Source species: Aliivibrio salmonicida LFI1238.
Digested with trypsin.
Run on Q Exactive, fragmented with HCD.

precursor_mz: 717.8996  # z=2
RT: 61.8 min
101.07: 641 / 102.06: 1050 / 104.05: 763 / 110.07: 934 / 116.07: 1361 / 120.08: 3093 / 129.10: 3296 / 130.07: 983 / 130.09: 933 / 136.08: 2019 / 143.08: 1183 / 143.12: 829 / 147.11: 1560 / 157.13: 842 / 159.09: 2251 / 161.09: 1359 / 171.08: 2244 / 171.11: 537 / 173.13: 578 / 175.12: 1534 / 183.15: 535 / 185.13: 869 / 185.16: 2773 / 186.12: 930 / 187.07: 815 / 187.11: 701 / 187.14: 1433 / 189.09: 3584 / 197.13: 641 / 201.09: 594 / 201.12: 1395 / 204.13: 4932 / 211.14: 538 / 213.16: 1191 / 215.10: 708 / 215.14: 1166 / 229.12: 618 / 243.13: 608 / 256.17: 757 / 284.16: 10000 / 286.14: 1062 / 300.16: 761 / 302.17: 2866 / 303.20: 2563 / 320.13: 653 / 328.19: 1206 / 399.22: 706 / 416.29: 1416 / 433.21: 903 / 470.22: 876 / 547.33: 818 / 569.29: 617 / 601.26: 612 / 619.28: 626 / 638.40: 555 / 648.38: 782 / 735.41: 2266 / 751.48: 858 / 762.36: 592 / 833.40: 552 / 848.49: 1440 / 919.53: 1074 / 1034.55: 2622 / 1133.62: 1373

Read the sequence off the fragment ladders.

Precursor m/z 717.8996 at 2+ works out to 1433.785 Da neutral mass.

From a start of water plus a proton (19.018), the y ions read from the C-terminal end:
y1 147.11: +128.09 = K
y2 204.13: +57.02 = G
y3 303.20: +99.07 = V
y4 416.29: +113.09 = L/I
y5 547.33: +131.04 = M
y6 648.38: +101.05 = T
y7 735.41: +87.03 = S
y8 848.49: +113.08 = L/I
y9 919.53: +71.04 = A
y10 1034.55: +115.02 = D
y11 1133.62: +99.07 = V
Last y -> MH+ (whole peptide): 301.17 = a gap that this step does not resolve

b ions: N-terminus first, starting mass one proton (1.007):
b2 189.09: +188.08 = a gap (could be S + T, in either order)
b3 302.17: +113.08 = L/I

Combined: [188.08 Da]LVDALSTMLVGK. These steps give only the mass of each gap. I and L are not distinguished.

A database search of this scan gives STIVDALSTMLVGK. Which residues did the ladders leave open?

Gap 188.08 -> ST (188.080)
The whole peptide comes to 1433.780 Da, against 1433.785 measured.

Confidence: very strong
Interpreted peaks: M immonium = 104.05, y1-H2O = 129.10, y1-NH3 = 130.09, y1 = 147.11, AL-CO internal = 157.13, a2 = 161.09, b2-H2O = 171.08, LS-CO internal = 173.13, AL internal = 185.13, IV-CO internal = 185.16, y2-H2O = 186.12, DA internal = 187.07, y2-NH3 = 187.11, TI-CO internal = 187.14, b2 = 189.09, TI-H2O internal = 197.13, LS internal = 201.12, y2 = 204.13, IV internal = 213.16, VD internal = 215.10, TI internal = 215.14, b3-H2O = 284.16, VDA internal = 286.14, DAL internal = 300.16, b3 = 302.17, y3 = 303.20, STM internal = 320.13, IVD internal = 328.19, IVDA internal = 399.22, y4 = 416.29, LSTM internal = 433.21, y5 = 547.33, b6-H2O = 569.29, y6 = 648.38, y7 = 735.41, y8 = 848.49, y9 = 919.53, y10 = 1034.55, y11 = 1133.62